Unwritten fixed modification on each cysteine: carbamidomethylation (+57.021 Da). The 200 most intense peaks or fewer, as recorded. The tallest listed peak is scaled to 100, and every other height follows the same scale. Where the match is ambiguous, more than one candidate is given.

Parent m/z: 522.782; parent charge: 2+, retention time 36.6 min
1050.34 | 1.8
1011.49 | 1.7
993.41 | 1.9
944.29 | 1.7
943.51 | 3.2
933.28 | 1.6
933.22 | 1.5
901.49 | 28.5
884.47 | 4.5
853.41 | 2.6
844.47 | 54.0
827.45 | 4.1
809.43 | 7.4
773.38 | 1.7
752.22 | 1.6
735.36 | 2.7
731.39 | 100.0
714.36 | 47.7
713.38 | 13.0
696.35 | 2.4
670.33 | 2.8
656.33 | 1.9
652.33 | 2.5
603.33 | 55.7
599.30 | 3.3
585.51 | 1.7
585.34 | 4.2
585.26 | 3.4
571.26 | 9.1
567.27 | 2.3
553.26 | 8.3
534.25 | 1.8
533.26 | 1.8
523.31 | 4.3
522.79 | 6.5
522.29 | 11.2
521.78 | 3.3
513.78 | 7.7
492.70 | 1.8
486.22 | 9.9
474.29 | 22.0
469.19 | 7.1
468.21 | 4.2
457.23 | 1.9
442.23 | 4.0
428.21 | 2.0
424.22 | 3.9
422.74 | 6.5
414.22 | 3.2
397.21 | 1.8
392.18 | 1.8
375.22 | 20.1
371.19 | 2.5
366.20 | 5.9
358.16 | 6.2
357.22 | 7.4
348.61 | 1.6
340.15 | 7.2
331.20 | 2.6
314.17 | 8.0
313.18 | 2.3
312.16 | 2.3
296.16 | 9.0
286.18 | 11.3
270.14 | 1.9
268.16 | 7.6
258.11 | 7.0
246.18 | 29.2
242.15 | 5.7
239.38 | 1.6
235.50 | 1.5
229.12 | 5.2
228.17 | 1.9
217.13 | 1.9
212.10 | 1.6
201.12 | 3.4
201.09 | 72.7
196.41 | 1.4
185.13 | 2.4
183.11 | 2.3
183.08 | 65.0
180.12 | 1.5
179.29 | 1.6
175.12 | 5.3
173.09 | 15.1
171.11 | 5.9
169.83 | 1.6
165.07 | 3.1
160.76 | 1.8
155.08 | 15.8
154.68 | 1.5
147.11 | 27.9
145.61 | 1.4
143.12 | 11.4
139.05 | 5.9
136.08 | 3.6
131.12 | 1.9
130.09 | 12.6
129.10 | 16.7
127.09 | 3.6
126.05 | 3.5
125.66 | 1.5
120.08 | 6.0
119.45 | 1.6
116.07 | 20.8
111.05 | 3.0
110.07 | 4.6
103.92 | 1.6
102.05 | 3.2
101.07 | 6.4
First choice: (+42.01)-TGLQEVEVK (prob. 99%)
Mods: acetylation on the N-terminus; Molecular formula: C45H77N11O17; Monoisotopic mass: 1043.5499 Da; Backbone bonds with an ion: 8 of 8; Source protein: Complement C3 (C3, P01024); Residues: 905-913; Species: Homo sapiens; Residues whose order the peaks leave open: none
Ions assigned: 101.07: imm Q; 102.05: imm E; 116.07: a1+; 129.10: y1-H2O+; 130.09: y1-NH3+; 143.12: int. GL-CO; 147.11: y1+; 171.11: int. GL; 173.09: a2+; 183.08: b2-H2O+; 201.09: b2+; 201.12: int. EV-CO; 228.17: y2-H2O+; 229.12: int. EV; 242.15: int. LQ; 246.18: y2+; 258.11: int. QE; 286.18: a3+; 296.16: b3-H2O+; 314.17: b3+; 340.15: int. EVE-H2O; 358.16: int. EVE; 366.20: y6++; 371.19: int. LQE; 375.22: y3+; 414.22: y7-NH3++; 422.74: y7++; 424.22: b4-H2O+; 428.21: int. GLQE; 442.23: b4+; 474.29: y4+; 486.22: int. QEVE; 513.78: parent-H2O++; 553.26: b5-H2O+; 571.26: b5+; 603.33: y5+; 652.33: b6-H2O+; 670.33: b6+; 713.38: y6-H2O+; 714.36: y6-NH3+; 731.39: y6+; 827.45: y7-NH3+; 844.47: y7+; 884.47: y8-NH3+; 901.49: y8+

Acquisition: Sample: Homo sapiens. The peptides result from digestion with trypsin. Tandem mass spectra were obtained by HCD.